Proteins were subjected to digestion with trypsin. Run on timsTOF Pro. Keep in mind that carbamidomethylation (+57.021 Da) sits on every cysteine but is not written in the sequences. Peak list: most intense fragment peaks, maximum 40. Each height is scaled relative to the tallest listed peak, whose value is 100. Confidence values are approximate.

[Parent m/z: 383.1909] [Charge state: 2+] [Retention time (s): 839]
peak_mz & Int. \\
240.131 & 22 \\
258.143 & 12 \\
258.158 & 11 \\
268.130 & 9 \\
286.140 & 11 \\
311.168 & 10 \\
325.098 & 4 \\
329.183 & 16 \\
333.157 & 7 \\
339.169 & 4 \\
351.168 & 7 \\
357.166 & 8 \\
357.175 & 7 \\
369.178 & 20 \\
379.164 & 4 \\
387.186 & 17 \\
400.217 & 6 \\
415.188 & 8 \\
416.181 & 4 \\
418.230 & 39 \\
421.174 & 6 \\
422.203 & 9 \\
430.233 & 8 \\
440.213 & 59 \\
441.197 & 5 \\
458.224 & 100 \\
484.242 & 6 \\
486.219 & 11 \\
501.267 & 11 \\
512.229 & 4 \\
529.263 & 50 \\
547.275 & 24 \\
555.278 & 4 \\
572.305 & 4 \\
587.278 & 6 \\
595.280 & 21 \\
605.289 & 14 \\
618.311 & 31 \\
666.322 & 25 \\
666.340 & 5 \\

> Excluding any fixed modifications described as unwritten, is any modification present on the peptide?
Nope.

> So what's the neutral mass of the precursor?
M = (m/z − 1.00728) × 2 = 764.367 Da.

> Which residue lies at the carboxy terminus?
It is alanine (A).

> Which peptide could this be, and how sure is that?
FAEKEAA
How sure: high, 99%
Also possible: none

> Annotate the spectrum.
internal-AEK = 329.18 | internal-EKE-18 = 369.18 | internal-EKE = 387.19 | y4-18 = 400.22 | y4 = 418.23 | internal-AEKE = 458.22 | y5-18 = 529.26 | y5 = 547.28 | b5-18 = 587.28 | b5 = 605.29 | y6 = 618.31

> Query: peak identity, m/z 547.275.
That's y5 at m/z 547.275, in other words the last 5 residues (EKEAA), charge 1+.

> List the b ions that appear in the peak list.
b5.

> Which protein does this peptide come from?
Large ribosomal subunit protein uL4 (rplD, B8H4D5), residues 206 to 212.